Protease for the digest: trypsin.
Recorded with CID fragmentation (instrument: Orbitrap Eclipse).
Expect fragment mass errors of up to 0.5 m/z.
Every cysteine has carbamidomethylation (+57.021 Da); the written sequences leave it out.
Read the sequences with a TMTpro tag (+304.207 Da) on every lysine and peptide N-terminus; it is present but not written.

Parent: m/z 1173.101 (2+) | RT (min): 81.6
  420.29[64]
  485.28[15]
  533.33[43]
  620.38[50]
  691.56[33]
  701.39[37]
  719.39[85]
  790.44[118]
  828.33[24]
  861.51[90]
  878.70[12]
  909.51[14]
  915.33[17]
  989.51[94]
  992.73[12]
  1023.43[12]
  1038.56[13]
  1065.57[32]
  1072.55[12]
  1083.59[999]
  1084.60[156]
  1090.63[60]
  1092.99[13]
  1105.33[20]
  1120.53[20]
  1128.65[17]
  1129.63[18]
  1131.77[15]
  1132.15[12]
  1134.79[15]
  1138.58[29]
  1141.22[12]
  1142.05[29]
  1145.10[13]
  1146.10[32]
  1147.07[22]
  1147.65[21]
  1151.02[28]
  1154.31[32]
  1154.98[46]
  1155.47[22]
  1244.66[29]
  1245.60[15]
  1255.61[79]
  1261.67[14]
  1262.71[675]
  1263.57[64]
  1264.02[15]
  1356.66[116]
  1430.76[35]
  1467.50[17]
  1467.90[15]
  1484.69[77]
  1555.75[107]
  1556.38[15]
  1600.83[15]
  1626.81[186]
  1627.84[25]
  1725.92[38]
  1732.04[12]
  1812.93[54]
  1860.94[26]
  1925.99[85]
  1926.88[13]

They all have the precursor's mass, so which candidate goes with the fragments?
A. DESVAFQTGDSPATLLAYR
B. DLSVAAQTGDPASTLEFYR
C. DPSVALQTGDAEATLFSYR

Best fit: B
b and y ions matched to peaks: 2 for A, 25 for B and 3 for C.

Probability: 99%
Explained peaks: y3 (485.28), y6 (828.33), y9 (1083.59), y11 (1255.61), y12 (1356.66), y13 (1484.69), y14 (1555.75), y15 (1626.81), y16 (1725.92), y17 (1812.93), y18 (1925.99), b1 (420.29), b2 (533.33), b3 (620.38), b4 (719.39), b5 (790.44), b6 (861.51), b7 (989.51), b8 (1090.63), b9 (1147.65), b10 (1262.71), b12 (1430.76), b16 (1860.94), y9-H2O (1065.57), b4-H2O (701.39), b9-H2O (1129.63), b10-H2O (1244.66), b14-H2O (1600.83), a4 (691.56), y9 13C (1084.60), b10 13C (1263.57), y15 13C (1627.84), y18 13C (1926.88)